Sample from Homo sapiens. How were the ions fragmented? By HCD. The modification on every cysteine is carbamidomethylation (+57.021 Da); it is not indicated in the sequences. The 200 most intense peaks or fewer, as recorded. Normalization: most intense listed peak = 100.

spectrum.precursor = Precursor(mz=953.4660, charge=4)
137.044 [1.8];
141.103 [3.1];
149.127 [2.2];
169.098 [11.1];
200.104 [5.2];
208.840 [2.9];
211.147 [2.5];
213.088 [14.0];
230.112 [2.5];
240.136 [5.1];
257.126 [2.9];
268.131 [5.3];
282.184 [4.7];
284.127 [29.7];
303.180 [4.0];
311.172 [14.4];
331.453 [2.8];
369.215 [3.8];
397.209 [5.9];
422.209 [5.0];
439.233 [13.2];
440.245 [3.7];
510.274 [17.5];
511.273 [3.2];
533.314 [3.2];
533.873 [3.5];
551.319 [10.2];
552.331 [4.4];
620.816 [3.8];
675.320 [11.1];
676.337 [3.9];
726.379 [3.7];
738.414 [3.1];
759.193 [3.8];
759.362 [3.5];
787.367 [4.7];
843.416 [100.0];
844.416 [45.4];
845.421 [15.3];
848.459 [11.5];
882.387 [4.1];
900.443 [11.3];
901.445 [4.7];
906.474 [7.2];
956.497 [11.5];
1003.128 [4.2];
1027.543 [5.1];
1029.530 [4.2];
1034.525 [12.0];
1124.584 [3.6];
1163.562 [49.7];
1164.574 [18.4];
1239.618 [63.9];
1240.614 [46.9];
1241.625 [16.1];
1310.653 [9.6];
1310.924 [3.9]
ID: LPAPATPAEGEEPSTSGTQQLPAAAQAPDALPAGWEQR
Match confidence: strong, 90%
Also possible: none found
Matched intensity: 85%
Organism: Homo sapiens
Measured neutral mass: 3809.835 Da
Fragment matches: y2 (303.180) | y5 (675.320) | y7 (843.416) | y7^2 (422.209) | y8 (956.497) | y9 (1027.543) | y11 (1239.618) | y12 (1310.653) | b2 (211.147) | b3 (282.184) | b6 (551.319) | b9 (848.459) | b11 (1034.525) | b12 (1163.562) | b6-18 (533.314) | int. PA-28 (141.103) | int. PA (169.098) | int. AQ (200.104) | int. PD (213.088) | int. APA (240.136) | int. QQ (257.126) | int. APD (284.127) | int. PAAA (311.172) | int. PDAL (397.209) | int. PAAAQ (439.233) | int. PAAAQA (510.274) | int. PAAAQA isotope (511.273) | y7 isotope (844.416) | y7 2nd isotope (845.421) | b12 isotope (1164.574) | y11 isotope (1240.614) | y11 2nd isotope (1241.625)